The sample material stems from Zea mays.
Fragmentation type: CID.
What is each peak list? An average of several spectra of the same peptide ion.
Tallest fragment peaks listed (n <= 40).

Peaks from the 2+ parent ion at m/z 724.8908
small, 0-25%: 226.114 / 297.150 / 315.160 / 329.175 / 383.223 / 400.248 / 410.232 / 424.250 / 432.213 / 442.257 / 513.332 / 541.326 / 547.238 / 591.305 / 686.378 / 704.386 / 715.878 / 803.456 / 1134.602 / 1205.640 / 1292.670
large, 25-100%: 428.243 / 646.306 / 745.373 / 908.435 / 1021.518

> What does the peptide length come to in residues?
The peptide is 14 residues long.

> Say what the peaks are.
[(432.21, "y4"), (547.24, "y5"), (646.31, "y6"), (745.37, "y7"), (908.44, "y8"), (1021.52, "y9"), (1134.60, "y10"), (1205.64, "y11"), (1292.67, "y12"), (315.16, "b4"), (428.24, "b5"), (541.33, "b6"), (704.39, "b7"), (803.46, "b8"), (226.11, "b3-H2O"), (297.15, "b4-H2O"), (410.23, "b5-H2O"), (686.38, "b7-H2O"), (400.25, "a5"), (513.33, "a6"), (715.88, "precursor-H2O++")]

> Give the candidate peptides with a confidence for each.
{"GVSAILYVVDAADR": "almost certain, 99%"}

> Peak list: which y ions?
y4, y5, y6, y7, y8, y9, y10, y11 and y12.

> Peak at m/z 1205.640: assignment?
The m/z 1205.640 peak is y11, meaning the last 11 residues (AILYVVDAADR), charge 1+.

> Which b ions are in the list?
b4, b5, b6, b7 and b8.